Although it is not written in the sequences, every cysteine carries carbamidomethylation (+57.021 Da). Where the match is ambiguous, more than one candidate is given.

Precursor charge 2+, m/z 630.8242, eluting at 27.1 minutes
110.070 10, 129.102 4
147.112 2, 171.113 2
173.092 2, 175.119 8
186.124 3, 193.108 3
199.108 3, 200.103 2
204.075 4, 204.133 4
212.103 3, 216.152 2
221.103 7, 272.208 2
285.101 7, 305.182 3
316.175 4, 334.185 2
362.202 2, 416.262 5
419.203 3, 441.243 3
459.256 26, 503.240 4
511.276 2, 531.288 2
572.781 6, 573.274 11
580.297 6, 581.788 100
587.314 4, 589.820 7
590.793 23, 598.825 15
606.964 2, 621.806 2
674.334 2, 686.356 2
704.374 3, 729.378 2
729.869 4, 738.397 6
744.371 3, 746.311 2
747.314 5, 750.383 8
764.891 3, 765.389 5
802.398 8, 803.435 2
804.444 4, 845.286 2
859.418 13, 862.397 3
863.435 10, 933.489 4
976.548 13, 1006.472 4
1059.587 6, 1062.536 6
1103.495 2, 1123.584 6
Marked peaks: 147.112 is y1 +K, 204.133 is y2 +G, 305.182 is y3 +T, 362.202 is y4 +G, 459.256 is y5 +P, 587.314 is y7 +GA, 750.383 is y8 +Y, 976.548 is y10 +LL, 1123.584 is y11 +M(+15.99), 285.101 is b2 +HM(+15.99), 511.276 is b4 +LL, 674.334 is b5 +Y, 802.398 is b7 +GA, 129.102 is y1-18, 186.124 is y2-18, 441.243 is y5-18, 1059.587 is y11-64, 221.103 is b2-64, 334.185 is b3-64, 738.397 is b7-64, 598.825 is parent-64^2, 621.806 is parent-18^2, 110.070 is immonium H
Best candidate: HM(+15.99)LLYGAPGTGK
How sure: firm, 99%
Modifications: oxidation on M2
Molecular formula: C56H89N15O16S
Precursor error: +0.5 ppm
Intensity explained: 34%
Bond coverage: 9 of 11
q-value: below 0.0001
Protein match: ATPase, AAA family protein (TGME49_234420, A0A125YNK2)
Position in protein: 342-353
Organism: Toxoplasma gondii
Residues whose order the peaks leave open: G6-A7

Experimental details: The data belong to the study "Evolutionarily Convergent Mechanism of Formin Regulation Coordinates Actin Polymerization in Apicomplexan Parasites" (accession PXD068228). The analysed material came from Toxoplasma gondii ME49. Sample conditions: strain: ME49; extract: in-gel tryptic digest. Digestion of the proteins employed trypsin. Analysis was carried out on Orbitrap Eclipse.